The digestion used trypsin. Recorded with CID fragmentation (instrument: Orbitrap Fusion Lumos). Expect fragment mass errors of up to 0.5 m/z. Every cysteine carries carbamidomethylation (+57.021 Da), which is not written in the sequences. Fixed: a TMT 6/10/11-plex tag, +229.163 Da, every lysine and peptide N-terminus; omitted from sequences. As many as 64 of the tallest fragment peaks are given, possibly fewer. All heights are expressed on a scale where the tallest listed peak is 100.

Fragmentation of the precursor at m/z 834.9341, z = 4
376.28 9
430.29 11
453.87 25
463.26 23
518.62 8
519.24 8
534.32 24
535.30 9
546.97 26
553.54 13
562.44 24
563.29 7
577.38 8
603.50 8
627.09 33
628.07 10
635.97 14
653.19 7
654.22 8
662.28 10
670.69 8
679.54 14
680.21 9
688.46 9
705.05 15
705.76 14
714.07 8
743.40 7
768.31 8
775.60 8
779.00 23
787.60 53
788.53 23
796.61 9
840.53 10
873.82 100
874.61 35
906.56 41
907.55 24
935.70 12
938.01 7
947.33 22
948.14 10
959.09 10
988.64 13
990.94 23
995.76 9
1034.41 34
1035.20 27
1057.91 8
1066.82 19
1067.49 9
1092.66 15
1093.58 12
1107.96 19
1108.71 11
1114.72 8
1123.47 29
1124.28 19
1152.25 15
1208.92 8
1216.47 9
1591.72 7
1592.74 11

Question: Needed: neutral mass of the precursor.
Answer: Evaluating 4 × (m/z − 1.00728) gives 3335.707 Da.

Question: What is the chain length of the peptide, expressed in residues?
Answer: Its length is 28 residues.

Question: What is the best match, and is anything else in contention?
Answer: SIFGSSNNSFSSFPVSSAVLGEPFQASK (0.99)

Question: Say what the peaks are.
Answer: 376.28: y1; 463.26: y2; 534.32: y3; 662.28: y4; 906.56: y6; 453.87: y6++; 1092.66: y8; 546.97: y8++; 603.50: y9++; 653.19: y10++; 688.46: y11++; 775.60: y13++; 873.82: y15++; 947.33: y16++; 990.94: y17++; 1034.41: y18++; 1107.96: y19++; 430.29: b2; 577.38: b3; 1123.47: b9; 562.44: b9++; 635.97: b10++; 1591.72: b13; 1066.82: b19++; 1216.47: b22++; 535.30: y3 isotope; 907.55: y6 isotope; 1093.58: y8 isotope; 1124.28: b9 isotope

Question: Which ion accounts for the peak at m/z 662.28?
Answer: The ion y4 accounts for m/z 662.28: the last 4 residues (QASK), charge 1+.

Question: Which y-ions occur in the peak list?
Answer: y1, y2, y3, y4, y6, y8, y9, y10, y11, y13, y15, y16, y17, y18 and y19.

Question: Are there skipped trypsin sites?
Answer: There are none.

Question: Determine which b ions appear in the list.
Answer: b2, b3, b9, b10, b13, b19 and b22.